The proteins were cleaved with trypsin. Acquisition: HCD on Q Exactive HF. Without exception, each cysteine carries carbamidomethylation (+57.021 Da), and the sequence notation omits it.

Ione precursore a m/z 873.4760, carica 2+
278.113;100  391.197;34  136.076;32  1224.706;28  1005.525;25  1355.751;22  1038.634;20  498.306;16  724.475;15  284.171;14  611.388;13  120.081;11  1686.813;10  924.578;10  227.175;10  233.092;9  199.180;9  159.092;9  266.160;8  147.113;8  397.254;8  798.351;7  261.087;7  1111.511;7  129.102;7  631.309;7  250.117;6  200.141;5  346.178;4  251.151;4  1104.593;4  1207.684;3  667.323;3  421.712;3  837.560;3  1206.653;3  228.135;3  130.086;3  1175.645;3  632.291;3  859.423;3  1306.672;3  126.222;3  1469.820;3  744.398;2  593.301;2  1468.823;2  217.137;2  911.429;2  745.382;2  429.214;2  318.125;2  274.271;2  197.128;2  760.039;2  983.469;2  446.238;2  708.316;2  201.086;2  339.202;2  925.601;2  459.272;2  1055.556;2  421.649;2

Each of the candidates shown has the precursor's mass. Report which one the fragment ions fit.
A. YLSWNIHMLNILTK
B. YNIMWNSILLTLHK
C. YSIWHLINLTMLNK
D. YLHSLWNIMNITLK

Choice B, YNIMWNSILLTLHK.

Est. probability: 99%
Fragment assignments:
ion	m/z
y1-H2O	129.102
y1-NH3	130.086
imm Y	136.076
y1	147.113
imm W	159.092
internal IL-CO	199.180
internal NI-CO	200.141
internal IL	227.175
internal NI	228.135
a2	250.117
internal LH	251.151
b2-NH3	261.087
y2-H2O	266.160
b2	278.113
y2	284.171
internal MW	318.125
b3	391.197
y3	397.254
y4	498.306
y5	611.388
b5	708.316
y6	724.475
y7	837.560
y8	924.578
y9	1038.634
y10-NH3	1207.684
y10	1224.706
y11	1355.751
y12	1468.823
y12 iso1	1469.820